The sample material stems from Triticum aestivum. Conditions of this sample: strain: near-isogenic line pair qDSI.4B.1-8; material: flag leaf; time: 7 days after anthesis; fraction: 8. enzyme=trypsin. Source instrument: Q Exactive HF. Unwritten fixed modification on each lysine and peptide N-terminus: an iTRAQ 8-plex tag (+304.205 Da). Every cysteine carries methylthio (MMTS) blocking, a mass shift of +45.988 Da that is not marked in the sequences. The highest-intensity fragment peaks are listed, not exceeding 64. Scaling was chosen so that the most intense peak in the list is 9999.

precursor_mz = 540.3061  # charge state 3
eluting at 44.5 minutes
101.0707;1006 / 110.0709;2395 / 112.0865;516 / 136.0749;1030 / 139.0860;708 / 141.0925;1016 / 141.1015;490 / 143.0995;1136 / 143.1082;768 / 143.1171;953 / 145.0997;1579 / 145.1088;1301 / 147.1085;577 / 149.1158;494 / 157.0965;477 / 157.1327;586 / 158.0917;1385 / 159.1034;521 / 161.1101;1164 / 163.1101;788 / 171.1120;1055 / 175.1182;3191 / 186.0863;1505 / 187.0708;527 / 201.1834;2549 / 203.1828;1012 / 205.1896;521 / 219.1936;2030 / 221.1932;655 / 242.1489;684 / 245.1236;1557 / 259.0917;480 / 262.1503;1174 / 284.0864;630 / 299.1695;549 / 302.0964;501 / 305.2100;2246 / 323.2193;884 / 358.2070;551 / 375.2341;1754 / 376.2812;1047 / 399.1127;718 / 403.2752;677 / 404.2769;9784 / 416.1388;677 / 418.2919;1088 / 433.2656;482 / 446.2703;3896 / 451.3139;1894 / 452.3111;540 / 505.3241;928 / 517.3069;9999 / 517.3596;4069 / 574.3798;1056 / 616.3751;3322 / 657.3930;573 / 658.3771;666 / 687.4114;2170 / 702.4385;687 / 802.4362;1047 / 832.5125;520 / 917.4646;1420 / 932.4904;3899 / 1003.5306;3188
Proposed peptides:
- VIGQDDAVAAISR, 0.99
Modifications: only the fixed ones
Molecular formula: C62[13C]7H119N20[15N]O23
Calculated monoisotopic mass: 1617.8993 Da
Backbone bonds with an ion: 12 of 12
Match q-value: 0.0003
Measured neutral mass: 1617.896 Da
Assigned peaks: 517.3069 = y5 | 404.2769 = b1 | 517.3596 = b2 | 932.4904 = b6 | 446.2703 = y4 | 616.3751 = y6 | 175.1182 = y1 | 1003.5306 = b7 | 305.2100 = tag ion | 687.4114 = y7 | 375.2341 = y3 | 245.1236 = y2-NH3 | 186.0863 = int(GQ) | 917.4646 = y9 | 158.0917 = y1-NH3 | 262.1503 = y2 | 574.3798 = b3 | 171.1120 = int(IG) | 376.2812 = a1 | 802.4362 = y8 | 101.0707 = imm. Q | 143.1171 = int(IG-CO) | 702.4385 = b4 | 242.1489 = int(AVA) | 416.1388 = int(GQDD) | 358.2070 = y3-NH3 | 299.1695 = int(IGQ) | 187.0708 = int(DA) | 112.0865 = imm. R-NH3 | 302.0964 = int(DDA)